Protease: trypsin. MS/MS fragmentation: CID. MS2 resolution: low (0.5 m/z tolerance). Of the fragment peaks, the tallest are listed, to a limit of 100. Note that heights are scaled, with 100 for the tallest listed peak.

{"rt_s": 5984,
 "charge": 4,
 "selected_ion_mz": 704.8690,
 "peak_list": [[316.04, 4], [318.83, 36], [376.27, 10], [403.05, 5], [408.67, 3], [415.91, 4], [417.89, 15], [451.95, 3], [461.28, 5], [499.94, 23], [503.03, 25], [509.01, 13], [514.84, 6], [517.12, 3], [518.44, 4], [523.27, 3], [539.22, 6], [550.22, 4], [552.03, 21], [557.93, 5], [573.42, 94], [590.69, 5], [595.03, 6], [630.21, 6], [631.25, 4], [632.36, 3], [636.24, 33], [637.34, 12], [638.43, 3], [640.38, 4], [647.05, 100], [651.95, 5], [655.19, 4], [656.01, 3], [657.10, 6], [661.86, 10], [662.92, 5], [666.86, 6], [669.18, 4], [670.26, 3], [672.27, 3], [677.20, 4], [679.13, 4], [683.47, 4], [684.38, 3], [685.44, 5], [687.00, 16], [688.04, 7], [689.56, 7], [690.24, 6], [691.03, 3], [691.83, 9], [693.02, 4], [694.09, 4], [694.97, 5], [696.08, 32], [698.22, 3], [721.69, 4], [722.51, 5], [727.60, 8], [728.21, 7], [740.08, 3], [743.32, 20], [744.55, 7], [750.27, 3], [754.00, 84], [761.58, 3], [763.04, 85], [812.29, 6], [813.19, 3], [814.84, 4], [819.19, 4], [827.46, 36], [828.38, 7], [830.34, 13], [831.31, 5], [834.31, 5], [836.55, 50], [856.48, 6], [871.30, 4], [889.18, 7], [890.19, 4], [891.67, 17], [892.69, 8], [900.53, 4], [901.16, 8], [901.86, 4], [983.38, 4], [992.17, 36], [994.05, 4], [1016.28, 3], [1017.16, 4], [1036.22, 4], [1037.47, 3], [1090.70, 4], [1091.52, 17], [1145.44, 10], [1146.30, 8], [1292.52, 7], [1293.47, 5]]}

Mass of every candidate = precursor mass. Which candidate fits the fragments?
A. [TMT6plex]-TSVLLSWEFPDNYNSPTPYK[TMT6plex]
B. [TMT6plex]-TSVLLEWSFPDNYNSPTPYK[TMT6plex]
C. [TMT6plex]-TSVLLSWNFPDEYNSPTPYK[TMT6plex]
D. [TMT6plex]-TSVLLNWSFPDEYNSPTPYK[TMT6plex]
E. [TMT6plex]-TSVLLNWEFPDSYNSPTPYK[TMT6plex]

Which one? A, [TMT6plex]-TSVLLSWEFPDNYNSPTPYK[TMT6plex]. Number of matched b and y ions: 21 for A, 17 for B, 17 for C, 13 for D and 12 for E.

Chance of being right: 0.99
Labelled peaks:
y3^2 318.83
y1 376.27
y5^2 417.89
b3 517.12
y2 539.22
b8^2 573.42
b4 630.21
y3 636.24
y3 M+1 637.34
b5 743.32
y11^2 763.04
y12-H2O^2 827.46
b6 830.34
b6 M+1 831.31
y5 834.31
y12^2 836.55
b13^2 or y13-H2O^2 891.67
b15^2 992.17
y15^2 1037.47
b17^2 1091.52
b8 1145.44
b8 M+1 1146.30
b9 1292.52
b9 M+1 1293.47